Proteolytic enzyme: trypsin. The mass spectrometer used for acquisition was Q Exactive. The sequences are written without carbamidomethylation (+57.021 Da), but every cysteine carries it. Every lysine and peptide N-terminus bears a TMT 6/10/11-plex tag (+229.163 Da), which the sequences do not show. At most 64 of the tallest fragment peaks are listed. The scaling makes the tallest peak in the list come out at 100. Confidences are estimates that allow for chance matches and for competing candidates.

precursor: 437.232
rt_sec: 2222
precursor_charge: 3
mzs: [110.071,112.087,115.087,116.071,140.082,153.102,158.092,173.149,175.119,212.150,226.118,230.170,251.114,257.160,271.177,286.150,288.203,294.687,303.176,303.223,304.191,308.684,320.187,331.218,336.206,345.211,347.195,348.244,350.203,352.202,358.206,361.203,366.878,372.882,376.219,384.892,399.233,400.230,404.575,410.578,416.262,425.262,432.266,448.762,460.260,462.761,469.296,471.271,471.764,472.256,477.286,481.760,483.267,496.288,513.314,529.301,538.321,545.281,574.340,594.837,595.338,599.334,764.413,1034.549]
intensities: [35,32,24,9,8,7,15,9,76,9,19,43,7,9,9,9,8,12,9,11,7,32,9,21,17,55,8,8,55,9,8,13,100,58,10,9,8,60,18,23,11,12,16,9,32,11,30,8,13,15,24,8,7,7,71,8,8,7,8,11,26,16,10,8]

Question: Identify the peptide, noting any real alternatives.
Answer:
#1 TERT(ph)PQRL (99%)

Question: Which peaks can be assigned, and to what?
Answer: y2 288.203, y3 416.262, y4 513.314, y4^2 257.160, b1 331.218, b2 460.260, b3^2 308.684, y2-NH3 271.177, y3-NH3 399.233, y4-NH3 496.288, b3-NH3 599.334, b4-H3PO4^2 350.203, b6-H3PO4^2 462.761, a1 303.223, a2 432.266, prec-H3PO4^3 404.575, immonium R-NH3 112.087, cleaved tag 230.170

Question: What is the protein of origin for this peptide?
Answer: Thrombomodulin (THBD, P07204), residues 568 to 575.

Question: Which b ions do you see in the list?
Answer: b1, b2 and b3.

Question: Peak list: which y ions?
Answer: y2, y3 and y4.